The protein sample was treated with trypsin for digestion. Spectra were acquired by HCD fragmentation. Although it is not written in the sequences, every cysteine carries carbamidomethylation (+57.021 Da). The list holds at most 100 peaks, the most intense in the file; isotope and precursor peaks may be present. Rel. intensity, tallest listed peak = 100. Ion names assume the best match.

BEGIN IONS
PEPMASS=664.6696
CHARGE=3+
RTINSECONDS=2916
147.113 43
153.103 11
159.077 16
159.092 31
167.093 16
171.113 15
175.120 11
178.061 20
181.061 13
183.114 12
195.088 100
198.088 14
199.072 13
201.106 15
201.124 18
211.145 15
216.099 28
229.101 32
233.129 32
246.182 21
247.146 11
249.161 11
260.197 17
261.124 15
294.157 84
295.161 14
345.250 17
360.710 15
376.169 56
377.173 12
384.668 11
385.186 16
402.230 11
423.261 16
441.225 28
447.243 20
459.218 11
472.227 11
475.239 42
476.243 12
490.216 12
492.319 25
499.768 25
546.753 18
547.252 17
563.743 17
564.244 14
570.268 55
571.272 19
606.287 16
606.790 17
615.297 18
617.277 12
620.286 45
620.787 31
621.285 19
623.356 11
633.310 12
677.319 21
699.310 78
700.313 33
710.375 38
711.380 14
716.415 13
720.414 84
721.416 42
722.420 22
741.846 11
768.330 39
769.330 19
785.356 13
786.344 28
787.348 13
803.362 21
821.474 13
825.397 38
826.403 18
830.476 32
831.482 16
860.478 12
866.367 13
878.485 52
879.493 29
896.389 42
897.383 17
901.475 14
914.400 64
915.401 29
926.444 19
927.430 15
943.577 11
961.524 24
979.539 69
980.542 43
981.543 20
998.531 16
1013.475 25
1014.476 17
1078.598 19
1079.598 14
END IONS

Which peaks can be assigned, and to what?
147.113 [y1 +K], 246.182 [y2 +V], 345.250 [y3 +V], 492.319 [y4 +F], 623.356 [y5 +M], 720.414 [y6 +P], 360.710 [y6^2], 878.485 [y8 +GT], 979.539 [y9 +T], 1078.598 [y10 +V], 195.088 [b2 +GH], 294.157 [b3 +V], 441.225 [b4 +F], 570.268 [b5 +E], 699.310 [b6 +E], 786.344 [b7 +S], 914.400 [b8 +Q], 1013.475 [b9 +V], 402.230 [y7-18^2], 860.478 [y8-18], 961.524 [y9-18], 768.330 [b7-18], 384.668 [b7-18^2], 896.389 [b8-18], 741.846 [b14-18^2], 167.093 [a2], 159.077 [int. TG], 183.114 [int. VT-18], 198.088 [int. SQ-18], 201.106 [int. PM-28], 201.124 [int. VT], 216.099 [int. SQ], 229.101 [int. PM], 247.146 [int. VF], 376.169 [int. PMF], 475.239 [int. PMFV], 295.161 [b3 M+1], 377.173 [int. PMF M+1], 476.243 [int. PMFV M+1], 571.272 [b5 M+1], 700.313 [b6 M+1], 721.416 [y6 M+1], 722.420 [y6 M+2], 769.330 [b7-18 M+1], 787.348 [b7 M+1], 879.493 [y8 M+1], 915.401 [b8 M+1], 980.542 [y9 M+1], 981.543 [y9 M+2], 1014.476 [b9 M+1], 1079.598 [y10 M+1]

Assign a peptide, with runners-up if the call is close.
GHVFEESQVTGTPMFVVK
Reliability: very high, 99%
Probably mixed in: IPYPHDHTMFLECSTDGTEYIK, 4+, precursor 664.31. Ions: 211.145 [b2], 260.197 [y2], 423.261 [y3], 710.375 [y6], 825.397 [y7], 926.444 [y8]